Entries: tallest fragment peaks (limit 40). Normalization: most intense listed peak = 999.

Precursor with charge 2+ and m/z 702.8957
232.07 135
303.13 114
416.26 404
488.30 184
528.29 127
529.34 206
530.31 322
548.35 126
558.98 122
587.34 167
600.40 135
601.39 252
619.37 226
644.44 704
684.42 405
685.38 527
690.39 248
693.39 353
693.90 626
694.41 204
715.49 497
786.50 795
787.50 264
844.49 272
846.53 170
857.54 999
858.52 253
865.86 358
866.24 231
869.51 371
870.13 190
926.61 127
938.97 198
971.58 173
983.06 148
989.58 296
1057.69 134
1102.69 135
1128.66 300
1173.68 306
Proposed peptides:
  LYASLAADAILAGR, probability 99%
Mods: none
Molecular formula: C63H105N17O19
Theoretical neutral mass: 1403.7773 Da
Mass error: -0.3 ppm
Explained intensity: 59%
Backbone bonds with an ion: 10 of 13
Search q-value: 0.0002
From protein: Small ribosomal subunit protein uS2 (rpsB, A0A1E7YJM5)
Residues: 214-227
Peak assignments:
mz,ion
232.07,y2
303.13,y3
416.26,y4
529.34,y5
530.31,b5-18
548.35,b5
600.40,y6
601.39,b6-18
619.37,b6
690.39,b7
693.90,precursor-18(2+)
715.49,y7
786.50,y8
787.50,y8 isotope
857.54,y9
858.52,y9 isotope
971.58,b10-18
989.58,b10
1057.69,y11
1102.69,b11
1128.66,y12
1173.68,b12

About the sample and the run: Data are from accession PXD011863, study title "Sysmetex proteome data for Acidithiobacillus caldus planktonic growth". The sample originates from Acidithiobacillus caldus. Recorded for this sample: material: planktonic cells. Digestion of the proteins employed trypsin. Mass spectrometer: LTQ Orbitrap Elite. Fragments were measured at unit resolution, so match them within 0.5 m/z.